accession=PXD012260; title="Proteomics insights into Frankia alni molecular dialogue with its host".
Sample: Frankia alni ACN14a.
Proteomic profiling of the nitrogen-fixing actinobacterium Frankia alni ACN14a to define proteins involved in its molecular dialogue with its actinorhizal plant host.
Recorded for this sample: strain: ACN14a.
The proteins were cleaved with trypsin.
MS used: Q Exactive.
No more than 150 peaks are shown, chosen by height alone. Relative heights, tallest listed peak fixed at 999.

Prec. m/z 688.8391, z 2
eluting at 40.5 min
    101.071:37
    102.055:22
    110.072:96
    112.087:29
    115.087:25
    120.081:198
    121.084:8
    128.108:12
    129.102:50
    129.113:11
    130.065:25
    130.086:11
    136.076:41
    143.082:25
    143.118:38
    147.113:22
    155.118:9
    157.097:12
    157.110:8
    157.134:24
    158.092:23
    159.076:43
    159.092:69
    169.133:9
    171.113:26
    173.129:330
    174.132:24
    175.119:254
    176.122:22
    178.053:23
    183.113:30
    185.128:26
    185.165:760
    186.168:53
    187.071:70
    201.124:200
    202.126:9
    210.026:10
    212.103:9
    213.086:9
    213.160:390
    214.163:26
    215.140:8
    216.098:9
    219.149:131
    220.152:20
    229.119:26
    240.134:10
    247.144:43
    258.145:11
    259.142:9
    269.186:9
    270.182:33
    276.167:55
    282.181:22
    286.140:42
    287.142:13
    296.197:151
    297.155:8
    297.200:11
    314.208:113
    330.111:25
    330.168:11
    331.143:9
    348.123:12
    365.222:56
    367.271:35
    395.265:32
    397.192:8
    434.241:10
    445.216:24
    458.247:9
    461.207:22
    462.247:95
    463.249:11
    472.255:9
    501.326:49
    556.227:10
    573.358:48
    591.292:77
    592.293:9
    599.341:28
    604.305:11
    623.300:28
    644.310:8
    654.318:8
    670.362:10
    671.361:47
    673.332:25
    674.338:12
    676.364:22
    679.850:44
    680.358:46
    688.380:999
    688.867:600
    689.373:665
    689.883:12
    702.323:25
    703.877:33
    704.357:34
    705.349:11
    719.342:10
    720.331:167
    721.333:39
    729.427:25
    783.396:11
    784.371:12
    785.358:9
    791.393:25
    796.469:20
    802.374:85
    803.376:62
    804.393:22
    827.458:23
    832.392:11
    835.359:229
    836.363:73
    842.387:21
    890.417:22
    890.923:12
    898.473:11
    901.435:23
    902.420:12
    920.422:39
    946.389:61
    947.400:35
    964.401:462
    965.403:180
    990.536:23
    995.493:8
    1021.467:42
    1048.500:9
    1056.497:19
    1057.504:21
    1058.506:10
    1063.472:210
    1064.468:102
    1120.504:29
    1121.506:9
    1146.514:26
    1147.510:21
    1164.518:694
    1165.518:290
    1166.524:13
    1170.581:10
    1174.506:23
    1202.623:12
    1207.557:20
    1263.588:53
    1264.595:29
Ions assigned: 175.119 y1 +R, 276.167 y2 +T, 462.247 y3 +W, 591.292 y4 +E, 720.331 y5 +E, 835.359 y6 +D, 964.401 y7 +E, 1063.472 y8 +V, 1164.518 y9 +T, 1263.588 y10 +V, 213.160 b2 +IV, 314.208 b3 +T, 157.110 y1-H2O, 158.092 y1-NH3, 259.142 y2-NH3, 445.216 y3-NH3, 702.323 y5-H2O, 946.389 y7-H2O, 1146.514 y9-H2O, 296.197 b3-H2O, 395.265 b4-H2O, 185.165 a2, 173.129 internal VT-CO, 183.113 internal VT-H2O, 201.124 internal VT, 229.119 internal VE, 330.168 internal TVE, 102.055 imm E, 112.087 imm R-NH3, 129.113 imm R, 159.092 imm W, 174.132 internal VT-CO+i, 176.122 y1+i, 186.168 a2+i, 202.126 internal VT+i, 214.163 b2+i, 297.200 b3-H2O+i, 463.249 y3+i, 592.293 y4+i, 721.333 y5+i, 836.363 y6+i, 947.400 y7-H2O+i, 965.403 y7+i, 1064.468 y8+i, 1147.510 y9-H2O+i, 1165.518 y9+i, 1166.524 y9+2i, 1264.595 y10+i
Peptide call: IVTVEDEEWTR (firm)
Chemical formula: C60H93N15O22 | Source protein: 2-methylcitrate dehydratase 2 (prpD, Q0RFS8) | Protein positions: 375-385 | Taxon: Frankia alni